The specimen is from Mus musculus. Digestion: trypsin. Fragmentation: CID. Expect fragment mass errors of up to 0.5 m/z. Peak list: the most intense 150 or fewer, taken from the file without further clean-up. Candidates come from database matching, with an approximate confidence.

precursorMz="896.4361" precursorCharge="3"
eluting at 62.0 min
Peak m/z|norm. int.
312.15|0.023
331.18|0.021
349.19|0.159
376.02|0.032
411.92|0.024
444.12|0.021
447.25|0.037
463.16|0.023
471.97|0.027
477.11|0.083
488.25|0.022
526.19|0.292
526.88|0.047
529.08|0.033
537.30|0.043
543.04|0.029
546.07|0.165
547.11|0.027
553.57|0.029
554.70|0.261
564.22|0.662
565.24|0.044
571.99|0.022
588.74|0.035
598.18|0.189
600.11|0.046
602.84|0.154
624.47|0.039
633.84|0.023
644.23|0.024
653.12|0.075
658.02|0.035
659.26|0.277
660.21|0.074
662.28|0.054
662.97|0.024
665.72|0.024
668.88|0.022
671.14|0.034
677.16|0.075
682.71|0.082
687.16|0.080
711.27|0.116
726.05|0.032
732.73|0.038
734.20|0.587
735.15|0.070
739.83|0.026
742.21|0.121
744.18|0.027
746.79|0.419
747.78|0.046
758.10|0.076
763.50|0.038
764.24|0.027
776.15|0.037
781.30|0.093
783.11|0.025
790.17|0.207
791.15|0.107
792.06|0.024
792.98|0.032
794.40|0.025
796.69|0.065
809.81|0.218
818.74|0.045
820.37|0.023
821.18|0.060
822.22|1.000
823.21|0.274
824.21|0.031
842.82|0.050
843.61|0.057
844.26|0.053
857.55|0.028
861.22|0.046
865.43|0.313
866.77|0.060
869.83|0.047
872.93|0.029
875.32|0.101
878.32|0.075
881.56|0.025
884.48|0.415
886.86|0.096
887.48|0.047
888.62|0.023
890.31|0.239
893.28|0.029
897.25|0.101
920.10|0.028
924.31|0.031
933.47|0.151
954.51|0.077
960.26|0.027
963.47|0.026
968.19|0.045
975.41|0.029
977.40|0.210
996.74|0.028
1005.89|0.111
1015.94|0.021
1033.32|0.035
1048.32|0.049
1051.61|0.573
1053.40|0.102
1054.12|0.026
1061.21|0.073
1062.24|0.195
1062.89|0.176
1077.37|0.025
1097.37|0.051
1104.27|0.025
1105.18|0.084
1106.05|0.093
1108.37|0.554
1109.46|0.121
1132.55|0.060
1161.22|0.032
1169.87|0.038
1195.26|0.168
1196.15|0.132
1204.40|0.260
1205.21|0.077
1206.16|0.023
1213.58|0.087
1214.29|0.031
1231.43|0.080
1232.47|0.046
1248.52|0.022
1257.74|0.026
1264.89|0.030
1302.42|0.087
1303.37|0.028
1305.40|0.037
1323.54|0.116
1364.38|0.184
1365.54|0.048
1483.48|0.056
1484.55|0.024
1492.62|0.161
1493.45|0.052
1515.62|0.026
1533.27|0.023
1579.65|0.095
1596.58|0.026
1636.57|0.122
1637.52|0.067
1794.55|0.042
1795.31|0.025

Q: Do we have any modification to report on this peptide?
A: Yes. To be listed: a TMT 6/10/11-plex tag on the N-terminus and carbamidomethylation on C11.

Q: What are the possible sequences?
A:
- (tmt)-STGALYAPDVC(cam)GASGPGYGISQSSR, probability 99%

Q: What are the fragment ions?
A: 349.19 (y3) | 477.11 (y4) | 526.19 (y10²⁺) | 546.07 (b4 or y5-H2O) | 554.70 (y11²⁺) | 564.22 (y5) | 565.24 (y5 13C) | 598.18 (y12²⁺) | 602.84 (b10²⁺) | 633.84 (y13²⁺) | 659.26 (b5) | 662.28 (y14²⁺) | 677.16 (y6) | 682.71 (b11²⁺) | 711.27 (b12²⁺) | 734.20 (y7) | 735.15 (y7 13C) | 742.21 (y15²⁺) | 746.79 (b13²⁺) | 781.30 (b14-H2O²⁺) | 790.17 (b14²⁺) | 809.81 (b15-H2O²⁺) | 822.22 (b6) | 823.21 (b6 13C) | 865.43 (a7) | 875.32 (b7-H2O) | 886.86 (b17-H2O²⁺) | 890.31 (parent-H2O³⁺) | 893.28 (b7) | 933.47 (y19²⁺) | 977.40 (b18²⁺) | 1005.89 (b19²⁺ or y20-H2O²⁺) | 1051.61 (y10) | 1053.40 (b20-H2O²⁺) | 1062.24 (b20²⁺ or y21-H2O²⁺) | 1106.05 (b21²⁺) | 1108.37 (y11) | 1109.46 (y11 13C) | 1195.26 (y12) | 1196.15 (y12 13C) | 1204.40 (b10) | 1205.21 (b10 13C) | 1213.58 (b23²⁺) | 1323.54 (y14) | 1364.38 (b11) | 1365.54 (b11 13C) | 1483.48 (y15) | 1484.55 (y15 13C) | 1492.62 (b13) | 1493.45 (b13 13C) | 1579.65 (b14) | 1636.57 (b15) | 1637.52 (b15 13C) | 1794.55 (y18)